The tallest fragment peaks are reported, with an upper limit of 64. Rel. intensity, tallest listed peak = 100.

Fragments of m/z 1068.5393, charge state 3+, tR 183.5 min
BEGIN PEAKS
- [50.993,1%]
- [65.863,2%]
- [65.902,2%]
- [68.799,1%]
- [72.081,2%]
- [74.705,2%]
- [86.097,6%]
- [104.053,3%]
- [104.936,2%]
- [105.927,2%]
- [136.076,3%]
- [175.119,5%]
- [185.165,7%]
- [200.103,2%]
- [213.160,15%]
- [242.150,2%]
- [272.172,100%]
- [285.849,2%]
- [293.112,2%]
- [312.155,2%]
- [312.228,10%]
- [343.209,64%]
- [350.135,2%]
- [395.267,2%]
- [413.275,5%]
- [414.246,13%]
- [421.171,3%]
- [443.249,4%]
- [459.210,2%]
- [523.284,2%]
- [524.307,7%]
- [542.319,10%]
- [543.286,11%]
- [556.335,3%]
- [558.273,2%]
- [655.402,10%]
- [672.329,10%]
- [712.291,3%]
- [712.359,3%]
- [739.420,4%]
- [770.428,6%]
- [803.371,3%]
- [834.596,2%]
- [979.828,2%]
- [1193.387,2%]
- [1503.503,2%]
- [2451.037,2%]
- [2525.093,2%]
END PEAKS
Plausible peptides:
1. VIVTEIDPINALQAAMAGYEVTTMEEAAPR, 0.90
Error: +2.2 ppm | Cleavages seen: 13 of 29 | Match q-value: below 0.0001 | Protein's organism: Cryptococcus neoformans | Neutral mass: 3202.596 Da
Assignments: 72.081: imm. V; 86.097: imm. L/I; 104.053: imm. M; 136.076: imm. Y; 175.119: y1; 185.165: a2; 200.103: int. QA; 213.160: b2; 242.150: int. LQ; 272.172: y2; 293.112: int. YE; 312.228: b3; 343.209: y3; 350.135: int. GYE; 395.267: b4-H2O; 413.275: b4; 414.246: y4; 421.171: int. AGYE; 443.249: int. IVTE; 459.210: int. TEID; 524.307: b5-H2O; 542.319: b5; 543.286: y5; 655.402: b6; 672.329: y6; 770.428: b7; 803.371: y7

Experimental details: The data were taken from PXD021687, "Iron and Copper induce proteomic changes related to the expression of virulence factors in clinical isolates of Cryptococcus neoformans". Sample species: Cryptococcus neoformans VNI. The study asks how combined iron and copper exposure changes the cytoplasmic proteome of two clinical isolates of Cryptococcus neoformans var. grubii VNI with high and low pathogenicity. Each isolate was grown in minimal medium with or without 50 µM iron plus 500 µM copper, in four biological replicates, and the conditions were compared by label-free quantitative proteomics. The sample: strain: clinical isolate 2807 (VNI); material: cytoplasmic protein extract of yeast cells; medium: minimal medium. Cleavage enzyme: trypsin. Source instrument: Q Exactive HF.